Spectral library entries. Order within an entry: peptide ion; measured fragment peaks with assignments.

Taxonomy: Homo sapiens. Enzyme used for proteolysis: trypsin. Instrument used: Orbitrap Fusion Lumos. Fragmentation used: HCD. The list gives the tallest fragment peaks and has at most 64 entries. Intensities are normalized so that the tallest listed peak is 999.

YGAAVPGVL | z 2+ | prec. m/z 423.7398
    100.11=205
    110.07=77
    120.08=203
    129.10=84
    130.07=45
    132.10=492 = y(1)
    136.08=193 = imm Y
    143.12=60
    147.11=44
    155.08=331
    157.10=53
    157.13=38
    158.09=45
    159.09=168
    169.13=49
    170.06=54
    172.11=67
    173.13=45
    175.12=170
    177.10=68
    178.22=65
    178.23=48
    199.18=517
    200.10=115 = int. GAA
    201.12=41
    221.09=95 = b(2)
    226.15=119
    227.18=72
    231.17=79 = y(2)
    235.14=39
    244.17=54
    254.15=317 = int. VPG
    271.18=114
    283.11=49
    288.20=57
    289.13=55
    292.13=320 = b(3)
    299.17=150 = int. GAAV
    302.63=69
    306.16=338
    311.17=66
    316.13=51
    318.14=89
    335.17=110 = a(4)
    346.18=117
    363.17=325 = b(4)
    385.24=203 = y(4)
    389.22=52
    391.20=62
    392.20=41
    417.21=173
    434.24=182 = a(5)
    435.20=196
    446.20=81
    462.23=143 = b(5)
    489.25=58
    499.23=48
    517.24=208
    588.31=152 = a(7)
    598.30=63 = b(7)-H2O
    604.25=48
    616.31=212 = b(7)
    621.28=999
    734.36=256
Assignment confidence: 99%

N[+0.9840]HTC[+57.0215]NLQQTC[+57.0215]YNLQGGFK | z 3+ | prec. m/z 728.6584
    171.08=72
    212.10=79
    240.10=93
    242.15=78 = int. LQ
    253.09=262 = b(2)
    262.09=110 = int. TC[+57.0215]
    294.18=77 = y(2)
    314.61=79 = b(5)^2
    348.64=141
    351.20=83 = y(3)
    354.14=99 = b(3)
    357.16=136
    371.15=262 = b(6)^2
    379.67=73
    408.22=470 = y(4)
    426.67=98 = b(7)-NH3^2
    435.18=130 = b(7)^2
    499.21=150 = b(8)^2
    514.17=129 = b(4)
    519.26=118 = y(5)-NH3
    536.28=334 = y(5)
    537.20=73
    540.73=140 = b(9)-H2O^2
    543.76=70 = y(9)^2
    549.74=158 = b(9)^2
    566.27=95
    628.21=824 = b(5)
    646.67=72
    649.30=152 = y(11)-H2O^2
    649.37=312 = y(6)
    653.33=68
    701.36=88
    710.36=114
    713.31=144 = a(6)
    713.83=72
    716.98=109
    722.65=68 = parent-H2O^3
    722.99=140 = parent-NH3^3
    723.29=106 = b(6)-H2O
    734.35=83
    741.30=872 = b(6)
    746.38=82 = y(7)-NH3
    758.33=126
    763.41=689 = y(7)
    851.35=91 = b(7)-H2O
    852.34=90 = b(7)-NH3
    864.45=138
    869.36=769 = b(7)
    897.41=77
    910.46=78
    918.42=97
    920.98=102
    926.47=999 = y(8)
    989.46=71
    997.42=289 = b(8)
    1069.48=88 = y(9)-NH3
    1080.45=136 = b(9)-H2O
    1086.50=876 = y(9)
    1098.46=126 = b(9)
    1187.55=823 = y(10)
    1280.57=80
    1297.59=87 = y(11)-H2O
    1298.59=242 = y(11)-NH3
    1315.61=327 = y(11)
Assignment confidence: 95%